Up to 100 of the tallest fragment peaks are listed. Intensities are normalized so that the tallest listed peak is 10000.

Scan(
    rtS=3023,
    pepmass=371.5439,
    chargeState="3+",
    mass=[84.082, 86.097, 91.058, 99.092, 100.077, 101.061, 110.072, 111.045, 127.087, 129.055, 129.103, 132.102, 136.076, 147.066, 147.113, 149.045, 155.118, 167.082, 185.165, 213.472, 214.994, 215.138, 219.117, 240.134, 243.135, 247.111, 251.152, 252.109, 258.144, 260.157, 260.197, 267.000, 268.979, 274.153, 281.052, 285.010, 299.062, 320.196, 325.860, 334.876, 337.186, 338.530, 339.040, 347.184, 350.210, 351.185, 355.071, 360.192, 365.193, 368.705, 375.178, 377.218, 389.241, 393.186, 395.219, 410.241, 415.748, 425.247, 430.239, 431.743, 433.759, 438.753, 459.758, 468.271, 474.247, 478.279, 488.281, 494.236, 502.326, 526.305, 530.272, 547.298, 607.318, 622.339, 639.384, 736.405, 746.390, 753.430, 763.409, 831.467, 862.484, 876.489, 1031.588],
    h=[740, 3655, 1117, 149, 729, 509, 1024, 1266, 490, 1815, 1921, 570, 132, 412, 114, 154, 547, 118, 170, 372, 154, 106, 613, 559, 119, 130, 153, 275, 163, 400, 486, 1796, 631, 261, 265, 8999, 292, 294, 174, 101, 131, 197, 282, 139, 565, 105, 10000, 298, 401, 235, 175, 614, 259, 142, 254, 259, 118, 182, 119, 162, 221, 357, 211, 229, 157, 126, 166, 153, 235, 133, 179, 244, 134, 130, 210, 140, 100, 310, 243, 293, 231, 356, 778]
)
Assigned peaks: 132.10 -> y1 +L | 260.20 -> y2 +K | 389.24 -> y3 +E | 502.33 -> y4 +L | 639.38 -> y5 +H | 320.20 -> y5^2 | 753.43 -> y6 +N | 377.22 -> y6^2 | 433.76 -> y7^2 +I | 247.11 -> b2 +M[+15.9949]V | 736.41 -> y6-NH3 | 368.71 -> y6-NH3^2 | 425.25 -> y7-NH3^2 | 410.24 -> b4-CH4SO | 547.30 -> b5-CH4SO | 219.12 -> a2 | 350.21 -> parent-CH4SO^3 | 84.08 -> immonium K-NH3 | 86.10 -> immonium L/I | 110.07 -> immonium H
Putative peptide: M[+15.9949]VINHLEKL (0.99)
PTMs: oxidation on M1
Molecular formula: C49H85N13O14S
Precursor mass error: +3.5 ppm
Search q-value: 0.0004
From protein: T-complex protein 1 subunit theta (CCT8, P50990)
Residues the ladder does not order: M1-V2

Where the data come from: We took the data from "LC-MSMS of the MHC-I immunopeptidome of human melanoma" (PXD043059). Sample origin: Homo sapiens. Experimental condition: extract: MHC class I immunoprecipitated peptides. No protease step here; the peptides were measured undigested. MS used: orbitrap.